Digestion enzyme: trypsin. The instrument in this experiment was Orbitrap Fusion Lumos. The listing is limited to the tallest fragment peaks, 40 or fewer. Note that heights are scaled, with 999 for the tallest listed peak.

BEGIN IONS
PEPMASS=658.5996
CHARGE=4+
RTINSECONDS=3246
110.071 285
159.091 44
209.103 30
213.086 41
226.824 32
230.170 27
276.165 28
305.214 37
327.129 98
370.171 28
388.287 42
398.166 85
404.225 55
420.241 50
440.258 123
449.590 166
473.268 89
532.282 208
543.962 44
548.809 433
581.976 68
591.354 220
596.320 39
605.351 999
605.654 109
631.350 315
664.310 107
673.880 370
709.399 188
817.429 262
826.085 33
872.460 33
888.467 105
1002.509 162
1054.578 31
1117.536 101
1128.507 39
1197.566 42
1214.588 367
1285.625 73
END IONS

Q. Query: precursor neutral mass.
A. The expression (m/z − 1.00728) × 4 evaluates to 2630.369 Da.

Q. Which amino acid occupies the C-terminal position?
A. Arginine (R).

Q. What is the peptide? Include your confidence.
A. [+304.2071]-DEDK[+304.2071]LHAPDNAWVQQTR
Conf.: confident, 99%

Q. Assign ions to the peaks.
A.
110.071	H immonium
159.091	W immonium
209.103	int. HA
213.086	int. PD
276.165	y2
305.214	cleaved tag
327.129	int. PDN
398.166	int. APDN
404.225	y3
420.241	b1
449.590	b6^3+
473.268	b7^3+
532.282	y4
543.962	b9^3+
548.809	b4^2+
581.976	b10^3+
605.351	b5^2+
605.654	b11^3+
631.350	y5
664.310	b3
673.880	b6^2+
709.399	b7^2+
817.429	y6
872.460	b10^2+
888.467	y7
1002.509	y8
1117.536	y9
1197.566	y10-NH3
1214.588	y10
1285.625	y11

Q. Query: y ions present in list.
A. y2, y3, y4, y5, y6, y7, y8, y9, y10 and y11.

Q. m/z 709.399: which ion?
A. m/z 709.399, ion b7^2+, the first 7 residues (DEDKLHA), charge 2+.

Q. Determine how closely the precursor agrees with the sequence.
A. m/z (calc) = 658.5997; error = -0.2 ppm.